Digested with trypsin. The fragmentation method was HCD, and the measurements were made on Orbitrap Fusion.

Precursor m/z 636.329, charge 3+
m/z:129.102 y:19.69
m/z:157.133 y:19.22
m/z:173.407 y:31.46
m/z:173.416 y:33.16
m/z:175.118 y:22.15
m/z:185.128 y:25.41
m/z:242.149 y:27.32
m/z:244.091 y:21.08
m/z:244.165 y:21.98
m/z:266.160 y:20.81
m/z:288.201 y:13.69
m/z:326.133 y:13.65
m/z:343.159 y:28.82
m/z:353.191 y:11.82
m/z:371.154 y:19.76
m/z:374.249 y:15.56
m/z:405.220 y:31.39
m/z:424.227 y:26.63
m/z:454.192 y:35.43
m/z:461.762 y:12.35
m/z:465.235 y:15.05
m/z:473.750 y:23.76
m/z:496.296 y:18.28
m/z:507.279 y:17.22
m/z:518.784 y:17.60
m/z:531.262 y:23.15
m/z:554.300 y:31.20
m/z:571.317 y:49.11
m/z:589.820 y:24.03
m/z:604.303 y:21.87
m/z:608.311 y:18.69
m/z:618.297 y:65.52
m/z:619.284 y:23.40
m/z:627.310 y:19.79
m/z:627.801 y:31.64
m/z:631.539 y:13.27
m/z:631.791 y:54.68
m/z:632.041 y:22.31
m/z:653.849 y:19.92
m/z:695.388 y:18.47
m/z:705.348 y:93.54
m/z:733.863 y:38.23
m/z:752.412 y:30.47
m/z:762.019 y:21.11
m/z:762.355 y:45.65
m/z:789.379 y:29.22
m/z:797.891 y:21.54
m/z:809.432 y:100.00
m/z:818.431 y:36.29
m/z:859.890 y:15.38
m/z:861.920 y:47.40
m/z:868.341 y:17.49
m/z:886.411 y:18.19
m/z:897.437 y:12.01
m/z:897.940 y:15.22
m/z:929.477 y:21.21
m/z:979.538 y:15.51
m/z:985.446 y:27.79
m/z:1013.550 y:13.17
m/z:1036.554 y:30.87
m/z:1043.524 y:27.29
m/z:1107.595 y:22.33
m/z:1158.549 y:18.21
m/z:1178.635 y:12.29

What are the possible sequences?
LAGAQC[Carbamidomethyl]QAAGGLGGGAAHALR
ID confidence: firm, 99%

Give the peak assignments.
175.118 = y(1) | 288.201 = y(2) | 496.296 = y(4) | 695.388 = y(7) | 752.412 = y(8) | 809.432 = y(9) | 405.220 = y(9)++ | 461.762 = y(10)++ | 979.538 = y(11) | 1036.554 = y(12) | 518.784 = y(12)++ | 1107.595 = y(13) | 554.300 = y(13)++ | 1178.635 = y(14) | 589.820 = y(14)++ | 653.849 = y(15)++ | 733.863 = y(16)++ | 797.891 = y(17)++ | 861.920 = y(19)++ | 897.437 = y(20)++ | 185.128 = b(2) | 242.149 = b(3) | 985.446 = b(11) | 789.379 = y(17)-NH3++ | 157.133 = a(2) | 897.940 = y(20)++ iso1